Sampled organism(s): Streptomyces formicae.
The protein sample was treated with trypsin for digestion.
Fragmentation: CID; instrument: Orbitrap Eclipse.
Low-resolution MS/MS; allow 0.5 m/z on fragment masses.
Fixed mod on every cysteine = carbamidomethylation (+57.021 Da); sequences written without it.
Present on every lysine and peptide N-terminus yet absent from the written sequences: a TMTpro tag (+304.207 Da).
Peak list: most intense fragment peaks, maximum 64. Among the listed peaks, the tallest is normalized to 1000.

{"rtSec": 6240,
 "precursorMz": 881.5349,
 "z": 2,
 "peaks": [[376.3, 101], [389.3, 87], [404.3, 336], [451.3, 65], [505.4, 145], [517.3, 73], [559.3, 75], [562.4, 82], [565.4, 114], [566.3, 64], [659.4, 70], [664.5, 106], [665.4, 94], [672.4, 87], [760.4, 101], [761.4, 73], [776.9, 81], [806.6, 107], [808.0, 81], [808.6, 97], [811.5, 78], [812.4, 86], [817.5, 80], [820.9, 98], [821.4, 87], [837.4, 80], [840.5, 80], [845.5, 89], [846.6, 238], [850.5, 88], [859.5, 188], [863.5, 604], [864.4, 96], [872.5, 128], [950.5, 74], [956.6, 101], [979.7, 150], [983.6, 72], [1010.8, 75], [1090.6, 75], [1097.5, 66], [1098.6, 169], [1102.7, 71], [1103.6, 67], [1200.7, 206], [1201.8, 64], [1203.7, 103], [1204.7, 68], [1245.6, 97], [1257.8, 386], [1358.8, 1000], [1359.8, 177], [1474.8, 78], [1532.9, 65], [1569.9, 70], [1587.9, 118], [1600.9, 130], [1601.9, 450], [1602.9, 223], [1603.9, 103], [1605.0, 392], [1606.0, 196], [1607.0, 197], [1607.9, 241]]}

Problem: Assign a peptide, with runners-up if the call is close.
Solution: VTGPFGGGLLTGLLR
How sure: 0.99
Next best: n/a

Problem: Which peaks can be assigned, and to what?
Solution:
mz,ion
1358.8,y(14)+
863.5,b(6)+
1257.8,y(13)+
404.3,b(1)+
1200.7,y(12)+
1359.8,y(14)+ iso1
505.4,b(2)+
872.5,parent-H2O++
1587.9,b(14)+
806.6,b(5)+
1203.7,b(10)+
956.6,y(10)+
376.3,a(1)+
864.4,b(6)+ iso1
845.5,b(6)-H2O+
672.4,y(6)+
562.4,b(3)+
1474.8,b(13)+
559.3,y(5)+
1090.6,b(9)+
659.4,b(4)+
1569.9,b(14)-H2O+
1204.7,b(10)+ iso1
1201.8,y(12)+ iso1

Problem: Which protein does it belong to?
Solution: Malonyl CoA-acyl carrier protein transacylase (KY5_1058c, A0A291Q3K3), residues 1209 to 1223.